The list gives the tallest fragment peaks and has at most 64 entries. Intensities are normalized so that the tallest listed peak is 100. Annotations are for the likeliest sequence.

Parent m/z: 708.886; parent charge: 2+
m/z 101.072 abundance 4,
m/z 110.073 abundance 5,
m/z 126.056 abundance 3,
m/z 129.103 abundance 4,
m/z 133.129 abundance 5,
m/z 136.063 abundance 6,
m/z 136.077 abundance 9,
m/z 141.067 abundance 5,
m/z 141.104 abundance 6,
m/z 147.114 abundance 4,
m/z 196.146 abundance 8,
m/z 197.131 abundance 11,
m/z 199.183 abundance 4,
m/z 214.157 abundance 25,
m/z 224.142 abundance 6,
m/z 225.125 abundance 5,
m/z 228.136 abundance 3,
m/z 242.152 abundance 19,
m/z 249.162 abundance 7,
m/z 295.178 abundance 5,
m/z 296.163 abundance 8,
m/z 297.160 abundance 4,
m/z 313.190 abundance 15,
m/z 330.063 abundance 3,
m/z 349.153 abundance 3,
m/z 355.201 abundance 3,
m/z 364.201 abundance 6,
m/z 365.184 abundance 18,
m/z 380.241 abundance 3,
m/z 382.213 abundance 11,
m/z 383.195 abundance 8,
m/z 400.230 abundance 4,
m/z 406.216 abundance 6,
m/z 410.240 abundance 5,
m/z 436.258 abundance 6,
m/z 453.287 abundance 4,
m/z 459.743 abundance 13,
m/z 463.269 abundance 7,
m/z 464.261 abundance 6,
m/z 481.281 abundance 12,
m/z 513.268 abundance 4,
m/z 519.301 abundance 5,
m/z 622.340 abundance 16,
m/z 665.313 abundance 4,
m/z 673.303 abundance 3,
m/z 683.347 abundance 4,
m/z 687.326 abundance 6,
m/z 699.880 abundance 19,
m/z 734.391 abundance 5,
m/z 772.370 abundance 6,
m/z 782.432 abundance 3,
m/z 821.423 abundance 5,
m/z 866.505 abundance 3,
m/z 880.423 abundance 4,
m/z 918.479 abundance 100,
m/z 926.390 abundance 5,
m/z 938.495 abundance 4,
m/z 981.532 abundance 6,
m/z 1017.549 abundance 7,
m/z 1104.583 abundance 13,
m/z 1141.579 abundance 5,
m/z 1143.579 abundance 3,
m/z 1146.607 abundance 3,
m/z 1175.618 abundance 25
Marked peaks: {"147.114": "y_1 +K", "406.216": "y_3 +C(cam)V", "519.301": "y_4 +L", "734.391": "y_6 +SQ", "821.423": "y_7 +S", "918.479": "y_8 +P", "459.743": "y_8^2+", "1017.549": "y_9 +V", "1104.583": "y_10 +S", "1175.618": "y_11 +A", "242.152": "b_2 +QL", "313.190": "b_3 +A", "129.103": "y_1-H2O", "224.142": "b_2-H2O", "225.125": "b_2-NH3", "295.178": "b_3-H2O", "296.163": "b_3-NH3", "382.213": "b_4-H2O", "383.195": "b_4-NH3", "481.281": "b_5-H2O", "101.072": "a_1", "214.157": "a_2", "699.880": "precursor-H2O^2+", "197.131": "internal VP", "355.201": "internal ASVP", "513.268": "internal PSSQL", "673.303": "internal PSSQLC(cam)"}
Candidates:
* QLASVPSSQLC(cam)VK [very strong]
Mods: carbamidomethylation on C11
Intensity explained: 63%
Protein match: Probable E3 ubiquitin-protein ligase HECTD4 (HECTD4, Q9Y4D8)
Position in protein: 3612-3624
Organism: Homo sapiens
Residues the ladder does not order: Q1-L2, S8-Q9, C11-V12

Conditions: Derived from Homo sapiens. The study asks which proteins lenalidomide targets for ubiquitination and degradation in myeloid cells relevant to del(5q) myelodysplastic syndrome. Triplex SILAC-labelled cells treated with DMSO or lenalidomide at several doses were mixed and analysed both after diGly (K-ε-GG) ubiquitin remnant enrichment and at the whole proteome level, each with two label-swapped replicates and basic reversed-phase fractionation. For digestion, trypsin was used. Fragmentation: HCD.